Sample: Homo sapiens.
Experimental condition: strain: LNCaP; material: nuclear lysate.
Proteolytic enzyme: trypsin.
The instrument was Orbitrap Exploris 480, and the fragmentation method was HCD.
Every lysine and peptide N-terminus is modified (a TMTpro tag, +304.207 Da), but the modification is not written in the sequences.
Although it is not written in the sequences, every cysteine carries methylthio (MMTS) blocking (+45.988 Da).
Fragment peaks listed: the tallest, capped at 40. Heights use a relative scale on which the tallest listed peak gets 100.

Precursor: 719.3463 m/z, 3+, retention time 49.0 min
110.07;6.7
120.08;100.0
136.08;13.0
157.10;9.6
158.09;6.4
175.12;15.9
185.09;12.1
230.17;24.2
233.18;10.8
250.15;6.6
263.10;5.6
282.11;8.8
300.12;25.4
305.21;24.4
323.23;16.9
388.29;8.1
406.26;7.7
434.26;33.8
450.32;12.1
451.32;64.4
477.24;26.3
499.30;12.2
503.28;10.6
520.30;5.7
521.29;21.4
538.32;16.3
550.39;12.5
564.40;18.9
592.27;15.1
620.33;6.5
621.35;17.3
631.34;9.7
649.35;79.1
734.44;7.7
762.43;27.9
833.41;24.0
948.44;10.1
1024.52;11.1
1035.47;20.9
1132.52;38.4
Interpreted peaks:
imm(F) 120.08
internal-PS-CO 157.10
y1-NH3 158.09
y1 175.12
internal-PS 185.09
internal-FD 263.10
internal-DPS-H2O 282.11
internal-DPS 300.12
intact tag 305.21
a1 406.26
b1 434.26
y4 477.24
b2-H2O 503.28
b2 521.29
y5 592.27
a3 621.35
b3-H2O 631.34
b3 649.35
a4 734.44
b4 762.43
y7 833.41
y8 948.44
b6 1024.52
y9 1035.47
y10 1132.52
Proposed peptide: ESQLFDPSDLQDTSNR
Posterior probability: 99%
Runners-up: -
Modifications: only the fixed ones
Formula: C84[13C]7H143N23[15N]2O35
Calculated monoisotopic mass: 2155.0354 Da
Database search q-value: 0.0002
Protein match: LIM and calponin homology domains-containing protein 1 (LIMCH1, Q9UPQ0)
Species: Homo sapiens
Precursor neutral mass: 2155.017 Da